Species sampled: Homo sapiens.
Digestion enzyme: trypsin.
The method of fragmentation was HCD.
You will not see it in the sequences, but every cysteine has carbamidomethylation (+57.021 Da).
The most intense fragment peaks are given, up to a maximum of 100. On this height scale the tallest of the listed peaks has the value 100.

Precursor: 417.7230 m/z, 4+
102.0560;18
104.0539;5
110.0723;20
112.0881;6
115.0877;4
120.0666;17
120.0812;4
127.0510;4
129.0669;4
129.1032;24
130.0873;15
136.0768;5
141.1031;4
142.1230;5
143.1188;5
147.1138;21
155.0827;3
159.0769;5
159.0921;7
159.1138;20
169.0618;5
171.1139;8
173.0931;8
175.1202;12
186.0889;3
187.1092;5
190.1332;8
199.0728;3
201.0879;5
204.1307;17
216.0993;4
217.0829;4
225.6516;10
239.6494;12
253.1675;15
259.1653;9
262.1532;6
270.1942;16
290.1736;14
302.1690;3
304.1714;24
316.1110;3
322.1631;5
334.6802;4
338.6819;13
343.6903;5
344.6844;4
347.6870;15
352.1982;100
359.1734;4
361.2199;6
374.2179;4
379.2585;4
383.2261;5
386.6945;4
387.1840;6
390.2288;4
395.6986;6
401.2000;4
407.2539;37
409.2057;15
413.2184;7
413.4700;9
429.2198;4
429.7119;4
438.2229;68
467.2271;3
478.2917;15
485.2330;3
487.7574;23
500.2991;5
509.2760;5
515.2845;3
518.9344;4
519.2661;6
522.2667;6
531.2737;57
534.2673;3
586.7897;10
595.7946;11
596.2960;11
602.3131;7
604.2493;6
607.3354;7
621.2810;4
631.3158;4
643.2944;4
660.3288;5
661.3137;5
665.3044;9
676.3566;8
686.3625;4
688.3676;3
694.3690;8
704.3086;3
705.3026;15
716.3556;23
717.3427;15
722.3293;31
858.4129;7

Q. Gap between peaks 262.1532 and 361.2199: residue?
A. The distance between the peaks is 99.0667, which fits the residue mass of valine (V), 99.0684.

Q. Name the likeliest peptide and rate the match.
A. LRHAESVGDGERVSR
Estimated confidence: confident, 99%
Lower-ranked matches: nothing close

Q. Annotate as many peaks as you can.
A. y6++ 352.1982 | y8++ 438.2229 | y10++ 531.2737 | b3 407.2539 | b5++ 304.1714 | y9++ 487.7574 | imm H 110.0723 | int. SV-CO 159.1138 | imm E 102.0560 | b3++ 204.1307 | b2 270.1942 | b2-NH3 253.1675 | b6++ 347.6870 | b4 478.2917 | b6-H2O++ 338.6819 | b4++ 239.6494 | y1 175.1202 | y11++ 13C 596.2960 | y11++ 595.7946 | y11-H2O++ 586.7897 | y4++ 259.1653 | prec-NH3++++ 413.4700 | b6-H2O 676.3566 | b6 694.3690 | int. AE-CO 173.0931 | b5 607.3354 | prec-H2O++++ 413.2184 | y8-NH3 858.4129 | y14+++ 13C 519.2661 | imm R-NH3 112.0881 | y3 361.2199 | y2 262.1532 | y10-H2O++ 522.2667 | int. SV 187.1092 | y4-NH3 500.2991 | int. AE 201.0879 | y12++ 631.3158 | int. ES 217.0829 | y6-NH3 686.3625 | y8-H2O++ 429.2198 | y8-NH3++ 429.7119 | a3 379.2585 | y14+++ 518.9344 | b3-NH3 390.2288 | y7-NH3++ 401.2000 | int. ES-H2O 199.0728